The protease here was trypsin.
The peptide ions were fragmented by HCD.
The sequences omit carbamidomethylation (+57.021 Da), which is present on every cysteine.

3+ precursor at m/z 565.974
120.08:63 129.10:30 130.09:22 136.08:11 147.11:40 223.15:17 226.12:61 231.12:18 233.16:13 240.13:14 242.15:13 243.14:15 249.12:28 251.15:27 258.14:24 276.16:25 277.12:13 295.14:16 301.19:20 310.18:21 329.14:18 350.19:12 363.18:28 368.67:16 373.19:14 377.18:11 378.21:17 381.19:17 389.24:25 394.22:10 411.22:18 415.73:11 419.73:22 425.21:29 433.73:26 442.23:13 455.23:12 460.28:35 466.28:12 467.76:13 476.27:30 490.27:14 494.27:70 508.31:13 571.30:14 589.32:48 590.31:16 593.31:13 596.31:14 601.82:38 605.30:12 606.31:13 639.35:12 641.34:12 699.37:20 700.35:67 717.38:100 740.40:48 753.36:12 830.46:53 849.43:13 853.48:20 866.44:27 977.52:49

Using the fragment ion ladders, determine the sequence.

Precursor neutral mass is 1694.900 Da (m/z 565.974, charge state 3+).

y ladder, starting at 19.018 for water plus a proton, read from the C-terminus:
y1 147.11: +128.09 = K
y2 276.16: +129.05 = E
y3 389.24: +113.08 = L/I
y4 460.28: +71.04 = A
y5 589.32: +129.04 = E
y6 717.38: +128.06 = Q
y7 830.46: +113.08 = L/I
y8 977.52: +147.06 = F
Delta mass, final y ion to intact peptide (MH+): 718.39 = a gap, left open

b series read N-terminus first; origin at a proton (1.007):
b(n) 381.19: +380.18 = a gap, left open
b(n) 494.27: +113.08 = L/I
b(n) 866.44: +372.17 = a gap consistent with W + W

Across the two ladders, b 494.27 to the complement of y 977.52: 225.12 = a mass that would fit P + Q

These singly charged ions give only part of the sequence: (380.18 Da)L(225.12 Da)FLQEALEK. Any L could be I.

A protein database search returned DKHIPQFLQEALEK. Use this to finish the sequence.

DKH weighs 380.181, for the gap of 380.18.
PQ weighs 225.111, for the gap of 225.12.
Its calculated mass is 1694.899 Da, and the precursor gives 1694.900.

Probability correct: 99%
Identified fragments:
immonium F: 120.08
y1-H2O: 129.10
y1-NH3: 130.09
y1: 147.11
internal HI-CO: 223.15
b2-H2O: 226.12
internal LQ: 242.15
internal HI: 251.15
y2-H2O: 258.14
y2: 276.16
internal QEA: 329.14
y6-H2O 2+: 350.19
b3-H2O: 363.18
internal PQF: 373.19
b3: 381.19
y3: 389.24
y7 2+: 415.73
b7-NH3 2+: 425.21
b7 2+: 433.73
internal LQEA: 442.23
y4: 460.28
a4: 466.28
b4-H2O: 476.27
b8 2+: 490.27
b4: 494.27
y5-H2O: 571.30
y5: 589.32
y10-NH3 2+: 593.31
y10 2+: 601.82
y6-H2O: 699.37
y6-NH3: 700.35
y6: 717.38
y7: 830.46
b7-NH3: 849.43
b7: 866.44
y8: 977.52